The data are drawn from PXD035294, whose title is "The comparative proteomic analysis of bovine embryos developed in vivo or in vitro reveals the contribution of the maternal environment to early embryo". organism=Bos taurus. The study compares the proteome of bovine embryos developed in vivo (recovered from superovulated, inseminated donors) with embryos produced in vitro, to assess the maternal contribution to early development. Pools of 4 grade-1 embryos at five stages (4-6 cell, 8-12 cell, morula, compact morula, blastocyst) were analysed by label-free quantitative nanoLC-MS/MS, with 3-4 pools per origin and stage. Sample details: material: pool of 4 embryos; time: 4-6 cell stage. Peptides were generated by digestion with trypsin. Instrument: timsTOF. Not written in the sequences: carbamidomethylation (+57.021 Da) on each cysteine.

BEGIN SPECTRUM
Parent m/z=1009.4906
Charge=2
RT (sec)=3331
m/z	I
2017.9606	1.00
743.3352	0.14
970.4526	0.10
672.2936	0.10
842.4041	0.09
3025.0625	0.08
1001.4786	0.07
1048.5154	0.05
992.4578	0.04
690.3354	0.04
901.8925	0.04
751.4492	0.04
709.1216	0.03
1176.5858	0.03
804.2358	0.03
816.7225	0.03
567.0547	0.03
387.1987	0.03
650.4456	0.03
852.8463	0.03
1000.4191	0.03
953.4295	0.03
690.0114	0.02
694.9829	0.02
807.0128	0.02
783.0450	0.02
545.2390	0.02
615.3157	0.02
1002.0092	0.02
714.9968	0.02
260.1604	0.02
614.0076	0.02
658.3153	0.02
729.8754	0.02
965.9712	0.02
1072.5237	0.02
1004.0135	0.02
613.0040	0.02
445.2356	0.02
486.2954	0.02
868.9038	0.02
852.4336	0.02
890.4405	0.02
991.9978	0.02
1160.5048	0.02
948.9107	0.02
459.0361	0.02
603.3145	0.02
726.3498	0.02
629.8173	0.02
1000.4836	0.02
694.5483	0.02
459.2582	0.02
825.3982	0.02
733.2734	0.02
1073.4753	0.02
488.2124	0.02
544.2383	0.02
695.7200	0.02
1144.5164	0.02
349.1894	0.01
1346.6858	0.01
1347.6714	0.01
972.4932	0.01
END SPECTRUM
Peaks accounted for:
2017.9606 p
743.3352 b7
970.4526 b9
672.2936 b6
842.4041 b8
1048.5154 y10
690.3354 y6
1176.5858 y11
953.4295 b9-NH3
965.9712 y18^2+
890.4405 y8
629.8173 y12-NH3^2+
1000.4836 p-H2O^2+
488.2124 int MVEQ
544.2383 b5
1346.6858 y13
Peptide: SPMVEQAVQTGSLDNLNSK
ID confidence: 90%
Modifications: none; Formula: C83H140N24O32S; Theoretical neutral mass: 2016.9786 Da; Precursor error: -5.9 ppm; Matched intensity: 59%; Cleavages seen: 8 of 18; Source protein: LSM family member 14B (LSM14B, E1BEY9); Location: 193-211; Measured neutral mass: 2016.967 Da